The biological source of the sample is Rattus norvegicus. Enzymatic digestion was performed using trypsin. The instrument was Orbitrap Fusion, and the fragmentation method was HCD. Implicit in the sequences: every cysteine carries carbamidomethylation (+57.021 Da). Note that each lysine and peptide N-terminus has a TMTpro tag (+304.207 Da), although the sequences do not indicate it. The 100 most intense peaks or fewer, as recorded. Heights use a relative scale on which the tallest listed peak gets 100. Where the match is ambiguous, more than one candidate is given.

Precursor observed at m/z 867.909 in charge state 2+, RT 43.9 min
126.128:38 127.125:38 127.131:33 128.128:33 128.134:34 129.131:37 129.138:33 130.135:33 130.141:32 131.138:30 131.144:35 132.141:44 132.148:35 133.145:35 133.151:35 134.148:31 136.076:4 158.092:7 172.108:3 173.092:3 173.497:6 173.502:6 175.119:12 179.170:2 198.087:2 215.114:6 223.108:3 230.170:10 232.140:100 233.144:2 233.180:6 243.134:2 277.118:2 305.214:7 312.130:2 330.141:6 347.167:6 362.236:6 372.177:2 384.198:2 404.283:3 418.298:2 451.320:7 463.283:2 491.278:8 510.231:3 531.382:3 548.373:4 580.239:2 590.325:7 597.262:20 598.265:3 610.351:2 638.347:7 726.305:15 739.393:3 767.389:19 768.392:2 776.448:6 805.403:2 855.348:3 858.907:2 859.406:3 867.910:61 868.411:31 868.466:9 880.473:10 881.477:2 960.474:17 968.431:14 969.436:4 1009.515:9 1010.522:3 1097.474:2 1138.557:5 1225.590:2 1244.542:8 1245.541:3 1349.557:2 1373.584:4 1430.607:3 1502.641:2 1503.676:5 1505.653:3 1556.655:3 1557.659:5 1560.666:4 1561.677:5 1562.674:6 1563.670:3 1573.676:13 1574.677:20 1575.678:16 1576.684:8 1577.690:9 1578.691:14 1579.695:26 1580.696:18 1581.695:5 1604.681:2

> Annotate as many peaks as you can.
[(232.14, "y2+"), (867.91, "precursor++"), (132.14, "tag reporter"), (127.13, "tag reporter"), (126.13, "tag reporter"), (129.13, "tag reporter"), (133.15, "tag reporter"), (131.14, "tag reporter"), (133.15, "tag reporter"), (132.15, "tag reporter"), (128.13, "tag reporter"), (127.13, "tag reporter"), (129.14, "tag reporter"), (128.13, "tag reporter"), (130.14, "tag reporter"), (130.14, "tag reporter"), (868.41, "precursor++ isotope"), (134.15, "tag reporter"), (131.14, "tag reporter"), (597.26, "y5+"), (767.39, "b4+"), (726.31, "y6+"), (968.43, "y8+"), (175.12, "y1+"), (880.47, "b5+"), (1009.52, "b6+"), (491.28, "b2+"), (1244.54, "y10+"), (158.09, "y1-NH3+"), (305.21, "tag ion"), (638.35, "b3+"), (362.24, "b1+"), (215.11, "y2-NH3+"), (330.14, "y3-NH3+"), (347.17, "y3+"), (1138.56, "b7+"), (1503.68, "b10+"), (136.08, "immonium Y"), (1373.58, "y11+"), (969.44, "y8+ isotope"), (1245.54, "y10+ isotope"), (510.23, "y4+"), (1010.52, "b6+ isotope"), (739.39, "a4+"), (855.35, "y7+"), (598.27, "y5+ isotope"), (859.41, "precursor-H2O++ isotope"), (277.12, "internal EF"), (881.48, "b5+ isotope"), (858.91, "precursor-H2O++"), (1225.59, "b8+"), (243.13, "internal EL"), (610.35, "a3+"), (372.18, "internal ELE"), (233.14, "y2+ isotope"), (463.28, "a2+"), (580.24, "y5-NH3+"), (1097.47, "y9+"), (768.39, "b4+ isotope")]

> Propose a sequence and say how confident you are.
{"GEFELEESYDGR": "99%"}

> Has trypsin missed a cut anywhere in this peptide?
It has none.

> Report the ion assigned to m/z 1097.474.
m/z 1097.474 represents y9+, namely the last 9 residues (ELEESYDGR), charge 1+.